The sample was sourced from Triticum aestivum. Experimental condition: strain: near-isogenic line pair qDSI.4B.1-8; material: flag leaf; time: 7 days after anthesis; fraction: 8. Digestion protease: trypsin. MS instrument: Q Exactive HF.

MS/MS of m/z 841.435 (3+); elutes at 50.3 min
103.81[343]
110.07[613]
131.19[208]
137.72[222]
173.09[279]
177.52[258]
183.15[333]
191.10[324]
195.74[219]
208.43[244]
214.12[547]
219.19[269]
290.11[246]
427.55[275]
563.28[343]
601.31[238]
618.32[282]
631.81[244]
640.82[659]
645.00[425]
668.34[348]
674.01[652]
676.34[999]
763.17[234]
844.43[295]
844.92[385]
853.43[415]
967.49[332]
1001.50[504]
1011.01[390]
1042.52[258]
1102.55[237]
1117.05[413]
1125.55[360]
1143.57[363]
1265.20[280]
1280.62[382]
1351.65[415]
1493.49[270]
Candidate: (+304.21)-RSAEYMTHAPLGSLNSVGGVAT - 90%
PTMs: an iTRAQ 8-plex tag on the N-terminus | Share of listed intensity explained: 55% | Precursor neutral mass: 2521.283 Da | Order not shown by the fragments: R1-M6, P10-S13, L14-G19, A21-T22
Peak labels: imm. H 110.07 | y2-H2O 173.09 | y2 191.10 | internal VGG 214.12 | b7-H2O^2 563.28 | b8-H2O^2 631.81 | b8^2 640.82 | b9^2 676.34 | b13-H2O^2 844.43 | b13-NH3^2 844.92 | b13^2 853.43 | b16-H2O^2 1001.50 | b6 1042.52 | b19^2 1117.05 | b7-H2O 1125.55 | b7 1143.57 | b8 1280.62 | b9 1351.65